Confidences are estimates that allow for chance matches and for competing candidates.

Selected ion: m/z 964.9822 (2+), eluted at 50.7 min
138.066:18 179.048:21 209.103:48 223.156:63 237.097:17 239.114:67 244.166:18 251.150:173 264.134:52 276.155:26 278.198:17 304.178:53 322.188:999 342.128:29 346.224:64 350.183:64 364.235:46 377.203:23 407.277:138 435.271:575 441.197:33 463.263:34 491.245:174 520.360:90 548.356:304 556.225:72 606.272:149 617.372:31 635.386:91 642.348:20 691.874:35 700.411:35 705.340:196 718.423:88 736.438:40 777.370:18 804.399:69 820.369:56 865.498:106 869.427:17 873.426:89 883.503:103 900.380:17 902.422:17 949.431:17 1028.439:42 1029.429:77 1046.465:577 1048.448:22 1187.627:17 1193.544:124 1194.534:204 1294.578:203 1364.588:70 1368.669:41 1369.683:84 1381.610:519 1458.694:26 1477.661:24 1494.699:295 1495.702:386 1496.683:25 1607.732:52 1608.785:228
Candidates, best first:
1) IAHLLSTFPEDVDNTEK, very strong, 99%
Modifications: none
Formula: C85H133N21O30
Theoretical neutral mass: 1927.9527 Da
Precursor mass error: -1.5 ppm
Matched intensity: 81%
Bonds covered: 12 of 16
Protein match: Uncharacterized protein (SMACR_03939, A0A8S9A350)
Position in protein: 160-176
Organism: Sordaria macrospora
Precursor neutral mass: 1927.950 Da
Order taken from the database: I1-H3, P9-E10, E16-K17
Peak identities:
209.103: int AH
223.156: int HL-CO
251.150: int HL
276.155: y2+
304.178: b3-H2O+
322.188: b3+
342.128: int PED
364.235: int HLL
377.203: y3+
407.277: a4+
435.271: b4+
441.197: int PEDV
491.245: y4+
520.360: a5+
548.356: b5+
556.225: int PEDVD
606.272: y5+
617.372: b6-H2O+
635.386: b6+
705.340: y6+
718.423: b7-H2O+
736.438: b7+
804.399: y14++
820.369: y7+
865.498: b8-H2O+
883.503: b8+
1029.429: y9-NH3+
1046.465: y9+
1193.544: y10+
1294.578: y11+
1364.588: y12-NH3+
1381.610: y12+
1477.661: y13-NH3+
1494.699: y13+
1495.702: y13+ M+1

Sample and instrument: The sample originates from Sordaria macrospora. The sample: strain: R19027 (wild type); genotype: wild type; genome: PRJNA391581; material: mycelium; time: 7 days; medium: BMM liquid medium; method: trypsin digestion, pH 8. Peptides were produced with trypsin as the protease.